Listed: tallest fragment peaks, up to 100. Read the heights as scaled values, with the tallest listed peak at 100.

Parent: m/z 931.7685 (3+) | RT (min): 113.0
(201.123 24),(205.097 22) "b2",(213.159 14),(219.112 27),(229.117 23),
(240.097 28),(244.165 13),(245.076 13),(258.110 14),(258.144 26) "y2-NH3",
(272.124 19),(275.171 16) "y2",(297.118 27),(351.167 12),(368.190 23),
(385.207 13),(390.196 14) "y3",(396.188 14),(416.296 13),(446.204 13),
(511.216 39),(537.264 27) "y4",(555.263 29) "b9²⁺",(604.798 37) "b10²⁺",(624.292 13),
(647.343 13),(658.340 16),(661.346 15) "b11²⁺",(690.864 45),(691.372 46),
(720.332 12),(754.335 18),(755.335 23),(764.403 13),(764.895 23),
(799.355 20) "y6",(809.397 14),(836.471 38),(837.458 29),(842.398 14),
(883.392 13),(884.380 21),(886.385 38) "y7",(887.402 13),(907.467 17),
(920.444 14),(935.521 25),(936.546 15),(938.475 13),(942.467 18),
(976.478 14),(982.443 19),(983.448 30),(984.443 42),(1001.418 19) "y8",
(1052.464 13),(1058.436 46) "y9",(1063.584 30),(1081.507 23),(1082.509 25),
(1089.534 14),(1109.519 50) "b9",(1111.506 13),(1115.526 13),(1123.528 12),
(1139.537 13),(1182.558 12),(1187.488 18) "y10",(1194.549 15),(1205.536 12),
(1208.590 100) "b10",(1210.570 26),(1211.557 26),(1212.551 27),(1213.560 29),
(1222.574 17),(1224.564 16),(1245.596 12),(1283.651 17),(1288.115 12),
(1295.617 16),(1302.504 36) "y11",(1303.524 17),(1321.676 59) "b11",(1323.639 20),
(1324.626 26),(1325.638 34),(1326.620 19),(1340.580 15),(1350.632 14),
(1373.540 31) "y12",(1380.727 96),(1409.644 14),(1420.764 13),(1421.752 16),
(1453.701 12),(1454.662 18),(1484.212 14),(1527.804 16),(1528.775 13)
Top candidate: FGVYEDRLEVIVADEGDSFDFDQK
Chance of being right: 0.99
Modifications: none
Elemental formula: C125H181N29O44
Calculated mass: 2792.2817 Da
Error: +0.7 ppm
Bond coverage: 14 of 23
Protein match: Serine-protein kinase RsbW (rsbW, A0ABN3ZH76)
Protein's organism: Bacillus atrophaeus
Neutral mass: 2792.284 Da
Order taken from the database: F1-G2, V3-E9, F19-D20, Q23-K24

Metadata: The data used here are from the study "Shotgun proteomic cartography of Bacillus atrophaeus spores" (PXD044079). Material from Bacillus atrophaeus ATCC 9372 was analysed. Sample conditions: strain: ATCC 9372; material: spores; extract: SDS-PAGE single band, trypsin digest. Proteins were digested with trypsin. Mass spectrometer: Q Exactive HF.